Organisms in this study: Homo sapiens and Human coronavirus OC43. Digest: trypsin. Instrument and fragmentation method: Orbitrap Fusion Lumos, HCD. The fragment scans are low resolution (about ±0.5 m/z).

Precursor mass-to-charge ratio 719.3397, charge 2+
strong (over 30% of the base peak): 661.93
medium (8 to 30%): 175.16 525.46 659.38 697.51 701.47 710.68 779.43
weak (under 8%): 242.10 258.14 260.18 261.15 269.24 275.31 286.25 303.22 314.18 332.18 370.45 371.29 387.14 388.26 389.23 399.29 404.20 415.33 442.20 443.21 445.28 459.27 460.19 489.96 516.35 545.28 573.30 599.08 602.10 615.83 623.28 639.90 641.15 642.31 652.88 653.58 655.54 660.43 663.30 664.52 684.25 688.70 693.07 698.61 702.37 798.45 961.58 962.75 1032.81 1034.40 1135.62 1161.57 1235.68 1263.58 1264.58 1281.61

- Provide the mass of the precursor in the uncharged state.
  That works out to 1436.665 Da: (m/z − 1.00728) × 2.

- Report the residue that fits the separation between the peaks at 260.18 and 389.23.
  The gap comes to 129.05. The residue that fits is glutamate (E), residue mass 129.04.

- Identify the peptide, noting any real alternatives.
  DGSEAYRPGTTQR
Estimated confidence: 0.99

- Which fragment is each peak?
  175.16: y1 +R; 303.22: y2 +Q; 659.38: y6; 489.96: y8(2+) +YR; 525.46: y9(2+) +A; 661.93: y12(2+) +GSE; 260.18: b3 +DGS; 389.23: b4 +E; 460.19: b5 +A; 623.28: b6 +Y; 779.43: b7 +R; 1263.58: b12; 286.25: y2-NH3; 642.31: y6-NH3; 798.45: y7-NH3; 961.58: y8-NH3; 652.88: y12-H2O(2+); 242.10: b3-H2O; 371.29: b4-H2O; 442.20: b5-H2O; 1235.68: a12; 710.68: p-H2O(2+); 443.21: b5-H2O isotope; 660.43: y6 isotope; 962.75: y8-NH3 isotope; 1264.58: b12 isotope

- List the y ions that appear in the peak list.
  y1, y2, y6, y8, y9 and y12.

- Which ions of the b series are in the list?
  b3, b4, b5, b6, b7 and b12.